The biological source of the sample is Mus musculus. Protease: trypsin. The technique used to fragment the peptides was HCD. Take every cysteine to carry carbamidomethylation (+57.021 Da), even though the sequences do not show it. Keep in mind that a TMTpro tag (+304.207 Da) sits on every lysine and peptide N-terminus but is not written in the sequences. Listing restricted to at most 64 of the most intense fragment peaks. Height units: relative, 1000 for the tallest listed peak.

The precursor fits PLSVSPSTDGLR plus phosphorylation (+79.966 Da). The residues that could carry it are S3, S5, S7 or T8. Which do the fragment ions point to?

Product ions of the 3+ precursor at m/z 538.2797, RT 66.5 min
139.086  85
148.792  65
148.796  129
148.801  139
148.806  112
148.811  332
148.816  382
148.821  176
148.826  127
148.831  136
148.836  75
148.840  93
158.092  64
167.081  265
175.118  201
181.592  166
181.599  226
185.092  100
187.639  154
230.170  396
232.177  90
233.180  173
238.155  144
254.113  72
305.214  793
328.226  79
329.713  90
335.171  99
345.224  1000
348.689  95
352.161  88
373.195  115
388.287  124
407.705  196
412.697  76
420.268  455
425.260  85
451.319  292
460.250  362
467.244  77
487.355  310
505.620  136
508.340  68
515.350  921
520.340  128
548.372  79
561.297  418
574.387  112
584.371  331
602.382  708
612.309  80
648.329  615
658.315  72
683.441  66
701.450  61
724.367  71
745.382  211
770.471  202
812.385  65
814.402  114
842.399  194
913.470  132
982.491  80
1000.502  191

b3 at 602.382 and b4 at 701.450 can be explained by S5 but not by S3. Modification at S5 explains y7^2+ at 373.195, y6 at 648.329 and y7 at 745.382; modification at S7 does not. Take y5 at 561.297, y6 at 648.329 and y7 at 745.382: this evidence fits S5 and not T8. The modification is on S5: PLSVS[Phospho]PSTDGLR.

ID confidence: confident, 99%
Annotation: 345.224 (y3), 515.350 (b2), 305.214 (cleaved tag), 602.382 (b3), 648.329 (y6), 561.297 (y5), 460.250 (y4), 584.371 (b3-18), 487.355 (a2), 167.081 (internal PS-18), 745.382 (y7), 770.471 (b5-98), 175.118 (y1), 407.705 (y8-98^2+), 1000.502 (y10-98), 505.620 (precursor-98^3+), 913.470 (y9-98), 373.195 (y7^2+), 814.402 (y8-98), 574.387 (a3), 185.092 (internal PS), 683.441 (b4-18), 158.092 (y1-17), 701.450 (b4)